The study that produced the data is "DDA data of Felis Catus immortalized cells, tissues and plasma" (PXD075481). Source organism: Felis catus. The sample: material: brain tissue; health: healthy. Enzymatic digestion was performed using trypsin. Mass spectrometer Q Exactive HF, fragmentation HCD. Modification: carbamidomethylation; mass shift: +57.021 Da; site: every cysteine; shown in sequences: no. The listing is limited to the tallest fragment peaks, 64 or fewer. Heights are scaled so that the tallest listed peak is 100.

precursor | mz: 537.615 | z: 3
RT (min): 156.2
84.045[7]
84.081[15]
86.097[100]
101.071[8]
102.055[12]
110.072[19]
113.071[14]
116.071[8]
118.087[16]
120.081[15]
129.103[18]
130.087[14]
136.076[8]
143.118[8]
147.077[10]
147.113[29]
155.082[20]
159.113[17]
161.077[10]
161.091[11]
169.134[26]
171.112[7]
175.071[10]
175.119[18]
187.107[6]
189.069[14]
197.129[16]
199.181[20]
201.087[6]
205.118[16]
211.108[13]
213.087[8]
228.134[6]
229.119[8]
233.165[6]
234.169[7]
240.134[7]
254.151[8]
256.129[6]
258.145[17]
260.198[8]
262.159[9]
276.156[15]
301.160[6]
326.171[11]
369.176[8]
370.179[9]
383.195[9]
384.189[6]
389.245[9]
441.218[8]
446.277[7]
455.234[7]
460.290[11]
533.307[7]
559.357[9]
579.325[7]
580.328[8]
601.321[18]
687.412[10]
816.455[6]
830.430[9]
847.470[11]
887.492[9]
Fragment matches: [(147.11, "y1 +K"), (276.16, "y2 +E"), (389.25, "y3 +L"), (601.32, "y5 +PD"), (301.16, "y5^2"), (830.43, "y8 +GTA"), (129.10, "y1-18"), (130.09, "y1-17"), (455.23, "y9-18^2"), (161.09, "a2"), (258.15, "a3"), (256.13, "PGT internal"), (326.17, "PVE internal"), (383.20, "PVEG internal"), (84.05, "Imm-E-18"), (84.08, "Imm-K-17"), (86.10, "Imm-L/I"), (102.06, "Imm-E")]
Candidate: TSPVEGLPGTAPDLEK [0.90]
Chemical formula: C70H115N17O26 | Cleavages seen: 5 of 15 | Order not shown by the fragments: T1-P8, G9-A11, P12-D13